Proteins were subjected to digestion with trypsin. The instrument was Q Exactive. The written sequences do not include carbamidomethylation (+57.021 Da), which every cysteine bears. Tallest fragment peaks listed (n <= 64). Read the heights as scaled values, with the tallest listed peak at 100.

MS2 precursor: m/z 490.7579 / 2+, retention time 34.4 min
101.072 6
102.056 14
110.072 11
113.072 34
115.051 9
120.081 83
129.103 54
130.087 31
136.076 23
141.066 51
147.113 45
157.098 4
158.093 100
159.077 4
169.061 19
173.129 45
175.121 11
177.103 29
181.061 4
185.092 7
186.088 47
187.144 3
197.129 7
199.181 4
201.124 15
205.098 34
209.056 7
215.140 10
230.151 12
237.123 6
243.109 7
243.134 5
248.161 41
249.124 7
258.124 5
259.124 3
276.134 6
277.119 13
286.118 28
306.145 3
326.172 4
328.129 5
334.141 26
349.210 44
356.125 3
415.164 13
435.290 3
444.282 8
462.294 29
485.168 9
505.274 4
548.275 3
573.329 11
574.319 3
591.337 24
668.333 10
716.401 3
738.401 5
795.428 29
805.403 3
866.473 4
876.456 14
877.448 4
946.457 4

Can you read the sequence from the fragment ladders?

The precursor at m/z 490.7579, charge 2+, has a neutral mass of 979.501 Da.

With water plus a proton (19.018) as the starting point, the y ladder from the C-terminus reads:
y1 147.113: +128.095 = K
y2 248.161: +101.048 = T
y3 349.210: +101.049 = T
y4 462.294: +113.084 = L/I
y5 591.337: +129.043 = E
y6 738.401: +147.064 = F
y7 795.428: +57.027 = G
Delta mass, final y ion to intact peptide (MH+): 185.08 = a gap (could be A + N, or G + Q, in either order)

b fragments, read from the N-terminus, starting with one proton (1.007):
b2 186.088: +185.081 = a gap (could be A + N, or G + Q, in either order)
b3 243.109: +57.021 = G

Together the steps give [185.081]GFELTTK, with each open stretch written as its mass. Leu and Ile weigh the same, so both are written L.

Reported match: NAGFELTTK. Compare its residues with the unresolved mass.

- NA: calculated 185.080, observed 185.081
The peptide's calculated mass is 979.497 Da.

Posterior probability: 99%
What each peak is: 158.093 [a2]; 120.081 [immonium F]; 129.103 [y1-H2O]; 186.088 [b2]; 147.113 [y1]; 349.210 [y3]; 248.161 [y2]; 205.098 [GF internal]; 130.087 [y1-NH3]; 177.103 [GF-CO internal]; 462.294 [y4]; 795.428 [y7]; 334.141 [GFE internal]; 591.337 [y5]; 169.061 [b2-NH3]; 102.056 [immonium E]; 277.119 [FE internal]; 230.151 [y2-H2O]; 573.329 [y5-H2O]; 215.140 [LT internal]; 444.282 [y4-H2O]; 197.129 [LT-H2O internal]; 243.109 [b3]; 249.124 [FE-CO internal]; 276.134 [AGF internal]; 738.401 [y6]; 243.134 [EL internal]; 187.144 [LT-CO internal]